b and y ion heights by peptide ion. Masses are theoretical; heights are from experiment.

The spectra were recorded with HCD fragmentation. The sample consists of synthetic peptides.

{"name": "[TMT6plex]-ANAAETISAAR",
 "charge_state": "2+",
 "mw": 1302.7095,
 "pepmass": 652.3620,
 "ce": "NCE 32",
 "Mz": [175.119, 246.156, 301.207, 317.193, 404.225, 415.250, 486.287, 517.309, 557.324, 618.357, 686.367, 747.400, 787.415, 818.437, 889.474, 900.499, 987.531, 1003.517, 1058.568, 1129.605],
 "ab": [1.000, 0.070, 0.560, 0.070, 0.120, 0.340, 0.320, 0.080, 0.280, 0.470, 0.730, 0.190, 0.620, 0.340, 0.290, 0.340, 0.310, 0.680, 0.220, 0.450],
 "ann": ["y1", "y2", "b1", "y3", "y4", "b2", "b3", "y5", "b4", "y6", "b5", "y7", "b6", "y8", "y9", "b7", "b8", "y10", "b9", "b10"]}

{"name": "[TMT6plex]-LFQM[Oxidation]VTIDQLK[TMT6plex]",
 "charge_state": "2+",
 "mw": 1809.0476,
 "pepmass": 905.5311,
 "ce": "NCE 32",
 "Mz": [343.254, 376.276, 489.360, 490.323, 617.418, 618.381, 732.445, 765.417, 845.529, 946.577, 1045.646, 1193.644],
 "ab": [0.778, 0.667, 0.222, 0.444, 1.000, 0.444, 0.444, 0.111, 0.333, 0.444, 0.222, 0.222],
 "ann": ["b1", "y1", "y2", "b2", "y3", "b3", "y4", "b4", "y5", "y6", "y7", "b8"]}

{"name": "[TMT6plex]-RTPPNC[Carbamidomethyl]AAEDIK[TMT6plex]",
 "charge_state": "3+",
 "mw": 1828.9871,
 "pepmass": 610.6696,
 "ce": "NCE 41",
 "Mz": [193.639, 244.163, 245.184, 292.690, 341.216, 367.218, 376.276, 386.271, 398.237, 402.737, 478.253, 487.319, 489.360, 513.771, 549.290, 575.292, 604.387, 613.811, 623.819, 671.325, 672.345, 681.424, 727.867, 733.429, 795.467, 804.466, 875.504, 955.498, 1026.535, 1035.534, 1097.572, 1149.577, 1226.615, 1246.630, 1341.642, 1343.683, 1454.726],
 "ab": [0.040, 0.030, 0.010, 0.010, 0.130, 0.020, 0.860, 0.240, 0.250, 0.010, 0.580, 0.080, 1.000, 0.330, 0.200, 0.010, 0.490, 0.140, 0.030, 0.560, 0.200, 0.020, 0.020, 0.400, 0.140, 0.420, 0.150, 0.040, 0.040, 0.060, 0.020, 0.030, 0.020, 0.030, 0.150, 0.030, 0.010],
 "ann": ["b1^2", "b2^2", "y2^2", "b3^2", "b4^2", "y4^2", "y1", "b1", "b5^2", "y5^2", "b6^2", "b2", "y2", "b7^2", "b8^2", "y8^2", "y3", "b9^2", "y9^2", "b10^2", "y10^2", "b4", "b11^2", "y4", "b5", "y5", "y6", "b6", "b7", "y7", "b8", "y8", "b9", "y9", "b10", "y10", "b11"]}

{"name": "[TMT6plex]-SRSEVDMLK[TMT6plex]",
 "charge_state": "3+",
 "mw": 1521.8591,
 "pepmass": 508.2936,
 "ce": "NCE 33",
 "Mz": [237.155, 280.671, 345.193, 376.276, 394.727, 452.240, 489.360, 517.761, 574.303, 620.400, 735.427, 834.496, 903.473],
 "ab": [0.040, 0.020, 0.180, 0.470, 0.020, 1.000, 0.270, 0.110, 0.050, 0.370, 0.090, 0.050, 0.040],
 "ann": ["b2^2", "b3^2", "b4^2", "y1", "b5^2", "b6^2", "y2", "b7^2", "b8^2", "y3", "y4", "y5", "b6"]}

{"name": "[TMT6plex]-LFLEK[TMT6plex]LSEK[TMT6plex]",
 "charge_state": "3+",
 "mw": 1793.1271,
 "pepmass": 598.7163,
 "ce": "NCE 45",
 "Mz": [343.254, 376.276, 490.323, 505.318, 531.850, 545.357, 592.350, 596.371, 601.899, 603.407, 645.415, 652.913, 705.434, 709.937, 726.447, 732.449, 1062.692, 1089.707, 1191.735],
 "ab": [1.000, 0.530, 0.820, 0.220, 0.160, 0.140, 0.710, 0.090, 0.070, 0.370, 0.060, 0.090, 0.530, 0.040, 0.190, 0.570, 0.050, 0.020, 0.040],
 "ann": ["b1", "y1", "b2", "y2", "y5^2", "b5^2", "y3", "y6^2", "b6^2", "b3", "b7^2", "y7^2", "y4", "b8^2", "y8^2", "b4", "y5", "b5", "y6"]}

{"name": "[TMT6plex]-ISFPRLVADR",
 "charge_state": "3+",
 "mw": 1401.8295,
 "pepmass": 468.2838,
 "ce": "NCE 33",
 "Mz": [175.119, 230.629, 287.171, 290.146, 343.254, 361.183, 413.748, 415.758, 430.286, 460.251, 472.300, 487.283, 521.834, 530.799, 557.353, 573.336, 577.355, 614.866],
 "ab": [0.940, 0.010, 0.010, 0.020, 0.080, 0.160, 0.070, 0.290, 0.240, 0.200, 0.050, 0.030, 0.120, 0.150, 0.130, 0.220, 0.250, 1.000],
 "ann": ["y1", "y4^2", "y5^2", "y2", "b1", "y3", "y7^2", "b5^2", "b2", "y4", "b6^2", "y8^2", "b7^2", "y9^2", "b8^2", "y5", "b3", "b9^2"]}